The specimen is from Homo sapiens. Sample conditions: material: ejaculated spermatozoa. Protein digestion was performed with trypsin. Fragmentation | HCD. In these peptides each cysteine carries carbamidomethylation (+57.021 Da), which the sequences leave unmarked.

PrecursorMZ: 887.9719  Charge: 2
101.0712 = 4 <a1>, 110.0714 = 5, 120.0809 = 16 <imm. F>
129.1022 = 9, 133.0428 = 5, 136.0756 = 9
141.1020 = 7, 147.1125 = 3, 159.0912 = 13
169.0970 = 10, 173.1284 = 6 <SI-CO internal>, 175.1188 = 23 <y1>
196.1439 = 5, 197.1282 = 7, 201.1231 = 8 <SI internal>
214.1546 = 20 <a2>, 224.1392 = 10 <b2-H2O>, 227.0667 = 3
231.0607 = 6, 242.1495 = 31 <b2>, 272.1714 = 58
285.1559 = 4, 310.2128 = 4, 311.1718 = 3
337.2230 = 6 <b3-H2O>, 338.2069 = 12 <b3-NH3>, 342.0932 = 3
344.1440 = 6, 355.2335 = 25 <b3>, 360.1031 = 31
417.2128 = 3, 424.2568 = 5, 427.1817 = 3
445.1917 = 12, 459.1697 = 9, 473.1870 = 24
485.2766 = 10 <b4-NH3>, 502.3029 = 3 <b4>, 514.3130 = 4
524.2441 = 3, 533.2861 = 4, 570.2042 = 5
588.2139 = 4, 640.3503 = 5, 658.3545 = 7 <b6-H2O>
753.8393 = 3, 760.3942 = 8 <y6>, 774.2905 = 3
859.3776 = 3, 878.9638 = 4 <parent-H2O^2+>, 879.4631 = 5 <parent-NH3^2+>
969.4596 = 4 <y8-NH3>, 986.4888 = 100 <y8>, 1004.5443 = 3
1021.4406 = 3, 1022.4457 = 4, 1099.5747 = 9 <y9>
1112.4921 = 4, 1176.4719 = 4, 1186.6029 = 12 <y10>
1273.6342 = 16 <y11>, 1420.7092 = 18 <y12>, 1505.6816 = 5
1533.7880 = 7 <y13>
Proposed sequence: QLIFSSIPETQIQDR - very strong
Modifications: none | Chemical formula: C78H127N21O26 | Calculated mass: 1773.9261 Da | Mass error: +1.8 ppm | Intensity explained: 54% | Bonds covered: 8 of 14 | Protein's organism: Homo sapiens